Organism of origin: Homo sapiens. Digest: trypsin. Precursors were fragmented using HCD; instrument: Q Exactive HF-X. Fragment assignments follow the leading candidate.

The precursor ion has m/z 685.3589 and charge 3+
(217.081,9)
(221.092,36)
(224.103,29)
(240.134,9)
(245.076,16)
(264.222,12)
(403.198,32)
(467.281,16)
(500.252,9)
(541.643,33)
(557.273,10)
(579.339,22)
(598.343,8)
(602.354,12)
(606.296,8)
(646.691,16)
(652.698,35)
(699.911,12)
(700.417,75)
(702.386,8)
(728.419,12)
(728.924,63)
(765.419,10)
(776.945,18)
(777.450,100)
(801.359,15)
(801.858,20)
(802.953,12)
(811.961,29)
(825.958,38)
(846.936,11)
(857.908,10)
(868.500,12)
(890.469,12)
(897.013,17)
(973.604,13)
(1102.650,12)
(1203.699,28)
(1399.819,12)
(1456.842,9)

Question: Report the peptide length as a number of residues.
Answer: 18 residues.

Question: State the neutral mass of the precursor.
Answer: Applying (m/z − 1.00728) × 3 yields 2053.055 Da.

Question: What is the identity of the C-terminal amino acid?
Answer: Lysine, written K.

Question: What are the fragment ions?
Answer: 264.222 y2 +LK[Label:2H(4)], 973.604 y8, 1102.650 y9 +E, 1203.699 y10 +T, 602.354 y10++, 1399.819 y12 +PV, 700.417 y12++, 1456.842 y13 +G, 728.924 y13++, 777.450 y14++ +P, 221.092 b2 +YG, 811.961 y15-H3PO4++, 868.500 y16-H3PO4++, 897.013 y17-H3PO4++, 403.198 b4-H3PO4, 500.252 b5-H3PO4, 557.273 b6-H3PO4, 846.936 b16-H3PO4++, 652.698 precursor-H3PO4+++, 217.081 int(ES)

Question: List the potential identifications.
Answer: YGLS[Phospho]PGPVTESTR[Label:13C(6)]PVYLK[Label:2H(4)]
Conf.: 0.99
Also possible: none in contention

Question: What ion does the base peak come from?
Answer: m/z 777.450 is labelled y14++, which refers to the last 14 residues (PGPVTESTRPVYLK), charge 2+.

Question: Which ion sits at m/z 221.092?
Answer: At m/z 221.092: b2, corresponding to the first 2 residues (YG), charge 1+.

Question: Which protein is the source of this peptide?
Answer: Inner nuclear membrane protein Man1 (LEMD3, Q9Y2U8), residues 24 to 41.